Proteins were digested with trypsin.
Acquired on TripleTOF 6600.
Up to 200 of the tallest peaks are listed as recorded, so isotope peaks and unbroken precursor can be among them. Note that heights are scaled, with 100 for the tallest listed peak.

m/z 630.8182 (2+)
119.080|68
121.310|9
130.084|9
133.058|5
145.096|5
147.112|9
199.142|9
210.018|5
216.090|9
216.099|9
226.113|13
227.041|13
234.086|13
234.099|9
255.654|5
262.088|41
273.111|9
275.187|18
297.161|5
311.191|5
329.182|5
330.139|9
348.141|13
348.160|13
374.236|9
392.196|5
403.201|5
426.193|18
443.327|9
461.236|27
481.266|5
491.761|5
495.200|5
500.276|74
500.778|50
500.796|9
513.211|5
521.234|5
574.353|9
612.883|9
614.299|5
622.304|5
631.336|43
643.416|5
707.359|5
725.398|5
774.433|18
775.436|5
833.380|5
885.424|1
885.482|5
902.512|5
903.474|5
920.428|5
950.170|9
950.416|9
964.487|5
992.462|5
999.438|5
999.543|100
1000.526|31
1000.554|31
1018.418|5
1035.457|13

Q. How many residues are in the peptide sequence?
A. Peptide length = 11 residues.

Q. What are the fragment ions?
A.
| m/z | ion |
|---|---|
| 147.11 | y1 |
| 374.24 | y3 |
| 574.35 | y5 |
| 774.43 | y7 |
| 999.54 | y9 |
| 500.28 | y9^2+ |
| 262.09 | b2 |
| 130.08 | y1-17 |
| 491.76 | y9-17^2+ |
| 234.09 | a2 |
| 622.30 | precursor-17^2+ |
| 426.19 | internal-PQAE |
| 500.78 | y9^2+ isotope |
| 775.44 | y7 isotope |
| 1000.55 | y9 isotope |

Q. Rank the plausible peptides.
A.
  TC[Carbamidomethyl]PQAESIVQK (99%)

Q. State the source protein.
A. Peroxidase (VITISV_020254, A5BF04), residues 32 to 42; it is shared, with other genes numbering 8.